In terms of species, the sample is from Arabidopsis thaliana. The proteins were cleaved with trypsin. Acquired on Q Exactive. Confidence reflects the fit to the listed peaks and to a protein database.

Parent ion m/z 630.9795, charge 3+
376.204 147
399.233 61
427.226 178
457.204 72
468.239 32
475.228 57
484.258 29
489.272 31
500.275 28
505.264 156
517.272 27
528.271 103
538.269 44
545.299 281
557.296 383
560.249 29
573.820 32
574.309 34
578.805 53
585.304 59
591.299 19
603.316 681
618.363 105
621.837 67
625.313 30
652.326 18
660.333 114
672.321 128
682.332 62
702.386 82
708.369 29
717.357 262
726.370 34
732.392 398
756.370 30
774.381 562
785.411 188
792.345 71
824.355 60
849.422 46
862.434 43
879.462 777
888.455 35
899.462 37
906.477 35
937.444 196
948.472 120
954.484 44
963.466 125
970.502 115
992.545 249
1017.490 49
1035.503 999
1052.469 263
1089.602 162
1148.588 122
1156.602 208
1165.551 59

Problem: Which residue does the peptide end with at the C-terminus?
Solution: Residue: lysine (K).

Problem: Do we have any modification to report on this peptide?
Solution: No, there is none to report.

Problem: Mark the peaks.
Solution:
m/z 489.272: y5
m/z 603.316: y7 +GG
m/z 660.333: y8 +G
m/z 717.357: y9 +G
m/z 774.381: y10 +G
m/z 937.444: y11 +Y
m/z 1052.469: y12 +D
m/z 1165.551: y13 +I
m/z 682.332: y15 2+ +PT
m/z 399.233: b4
m/z 528.271: b5 +E
m/z 726.370: b7 +PT
m/z 954.484: b9 +ID
m/z 585.304: y7-H2O
m/z 756.370: y10-H2O
m/z 708.369: b7-H2O
m/z 500.275: a5

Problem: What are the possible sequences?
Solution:
#1 AVEVEPTIDYGGGGGIGGDK (99%)
Probable second peptide in the scan: NIANM[Oxidation]VPPFDK (2+, m/z 631.32): b5 560.249, y6 702.386, y7 849.422, y8 963.466